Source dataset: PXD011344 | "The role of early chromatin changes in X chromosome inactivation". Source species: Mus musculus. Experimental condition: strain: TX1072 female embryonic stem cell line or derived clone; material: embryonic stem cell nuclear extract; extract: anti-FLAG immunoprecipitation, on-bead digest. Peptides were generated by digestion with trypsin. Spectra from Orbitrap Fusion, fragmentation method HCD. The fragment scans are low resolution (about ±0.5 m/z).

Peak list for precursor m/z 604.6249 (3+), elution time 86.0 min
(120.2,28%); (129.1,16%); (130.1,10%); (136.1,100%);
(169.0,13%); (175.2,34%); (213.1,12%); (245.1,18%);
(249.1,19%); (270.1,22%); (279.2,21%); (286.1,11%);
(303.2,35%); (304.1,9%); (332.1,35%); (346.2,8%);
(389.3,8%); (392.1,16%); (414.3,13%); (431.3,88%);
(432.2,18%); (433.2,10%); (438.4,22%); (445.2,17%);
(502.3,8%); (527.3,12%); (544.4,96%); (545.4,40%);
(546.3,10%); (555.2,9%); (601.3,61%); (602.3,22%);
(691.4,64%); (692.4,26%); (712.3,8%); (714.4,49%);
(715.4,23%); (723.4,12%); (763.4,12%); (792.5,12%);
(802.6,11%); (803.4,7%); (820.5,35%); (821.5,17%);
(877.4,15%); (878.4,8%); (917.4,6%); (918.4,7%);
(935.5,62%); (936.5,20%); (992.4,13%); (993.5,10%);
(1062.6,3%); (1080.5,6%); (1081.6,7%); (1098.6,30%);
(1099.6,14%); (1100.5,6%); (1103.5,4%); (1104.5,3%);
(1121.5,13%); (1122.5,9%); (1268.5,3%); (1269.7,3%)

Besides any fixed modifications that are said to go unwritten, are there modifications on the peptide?
No modifications to list.

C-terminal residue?
R = arginine.

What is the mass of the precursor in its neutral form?
1810.853 Da, which is the difference m/z − 1.00728 multiplied by 3.

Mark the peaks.
175.2: y1 +R | 303.2: y2 +Q | 431.3: y3 +Q | 544.4: y4 +L | 691.4: y5 +F | 346.2: y5++ | 820.5: y6 +E | 935.5: y7 +D | 1098.6: y8 +Y | 723.4: y11++ +AYI | 270.1: b3 +GPD | 438.4: b5 +PA | 601.3: b6 +Y | 714.4: b7 +I | 877.4: b8 +Y | 992.4: b9 +D | 1121.5: b10 +E | 1268.5: b11 +F | 414.3: y3-NH3 | 527.3: y4-NH3 | 917.4: y7-H2O | 918.4: y7-NH3 | 1080.5: y8-H2O | 1081.6: y8-NH3 | 1103.5: b10-H2O | 120.2: immonium F | 136.1: immonium Y | 432.2: y3 iso1 | 545.4: y4 iso1 | 602.3: b6 iso1 | 692.4: y5 iso1 | 715.4: b7 iso1 | 821.5: y6 iso1 | 878.4: b8 iso1 | 936.5: y7 iso1 | 993.5: b9 iso1 | 1099.6: y8 iso1 | 1104.5: b10-H2O iso1 | 1122.5: b10 iso1

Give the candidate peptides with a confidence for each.
GPDPAYIYDEFLQQR (confidence 98%)